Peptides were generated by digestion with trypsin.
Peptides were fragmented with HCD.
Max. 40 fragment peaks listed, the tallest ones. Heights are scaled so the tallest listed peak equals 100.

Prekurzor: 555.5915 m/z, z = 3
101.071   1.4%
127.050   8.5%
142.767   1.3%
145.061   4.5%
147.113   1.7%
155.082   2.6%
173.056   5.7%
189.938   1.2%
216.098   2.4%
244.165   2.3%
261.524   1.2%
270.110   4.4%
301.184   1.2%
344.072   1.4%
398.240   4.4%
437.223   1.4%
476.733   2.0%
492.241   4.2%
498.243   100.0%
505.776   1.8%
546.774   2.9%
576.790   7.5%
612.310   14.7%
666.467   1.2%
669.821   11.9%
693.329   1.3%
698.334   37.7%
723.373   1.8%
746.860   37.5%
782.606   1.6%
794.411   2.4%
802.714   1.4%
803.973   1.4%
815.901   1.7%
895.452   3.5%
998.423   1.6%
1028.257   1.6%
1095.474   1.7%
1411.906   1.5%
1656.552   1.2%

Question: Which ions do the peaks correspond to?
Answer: 147.113 (y1 +K), 244.165 (y2 +P), 301.184 (y3 +G), 398.240 (y4 +P), 576.790 (y12++), 612.310 (y13++ +A), 669.821 (y14++ +D), 698.334 (y15++ +G), 746.860 (y16++ +P), 498.243 (y16+++), 173.056 (b2 +GD), 270.110 (b3 +P), 145.061 (a2), 155.082 (PG internal), 101.071 (immonium Q)

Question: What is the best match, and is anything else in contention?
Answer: GDPGDAGPRGDSGQPGPK
Assignment confidence: 0.99
Next best: none close